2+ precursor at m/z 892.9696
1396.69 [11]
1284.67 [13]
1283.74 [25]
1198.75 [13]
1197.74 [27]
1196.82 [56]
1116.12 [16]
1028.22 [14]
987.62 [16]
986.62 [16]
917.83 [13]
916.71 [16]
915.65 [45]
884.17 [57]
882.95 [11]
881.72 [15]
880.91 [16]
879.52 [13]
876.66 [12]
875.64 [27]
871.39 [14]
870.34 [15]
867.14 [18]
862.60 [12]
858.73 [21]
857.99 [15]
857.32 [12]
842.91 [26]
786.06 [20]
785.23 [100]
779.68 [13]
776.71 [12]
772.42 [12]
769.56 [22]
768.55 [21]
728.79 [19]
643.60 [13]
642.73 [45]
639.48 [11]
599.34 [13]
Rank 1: TDLGDSPLAFEHILTR (confidence 0.90)
Mods: none | Formula: C79H125N21O26 | Calculated mass: 1783.9105 Da | Error: +7.9 ppm | Bonds covered: 7 of 15 | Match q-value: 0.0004 | From protein: Sortilin-related receptor (Sorl1, O88307) | Precursor neutral mass: 1783.925 Da
Explained peaks:
m/z 639.48: y5
m/z 642.73: y11^2+ or b12^2+
m/z 768.55: y6
m/z 785.23: y14^2+
m/z 884.17: precursor-H2O^2+
m/z 915.65: y7
m/z 916.71: y7 iso1
m/z 986.62: y8
m/z 1196.82: y10
m/z 1197.74: y10 iso1
m/z 1283.74: y11 or b12
m/z 1396.69: b13

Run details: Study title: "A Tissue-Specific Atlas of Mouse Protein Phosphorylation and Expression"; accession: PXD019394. The biological source of the sample is Mus musculus. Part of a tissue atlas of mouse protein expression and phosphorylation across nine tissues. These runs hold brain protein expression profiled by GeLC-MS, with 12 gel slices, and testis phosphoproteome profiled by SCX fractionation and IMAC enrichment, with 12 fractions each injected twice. Sample details: run type: fraction series; material: brain; extract: whole proteome, in-gel tryptic digest; fraction: 2. Digested with trypsin. Instrument and fragmentation method: LTQ Orbitrap, CID. Expect fragment mass errors of up to 0.5 m/z.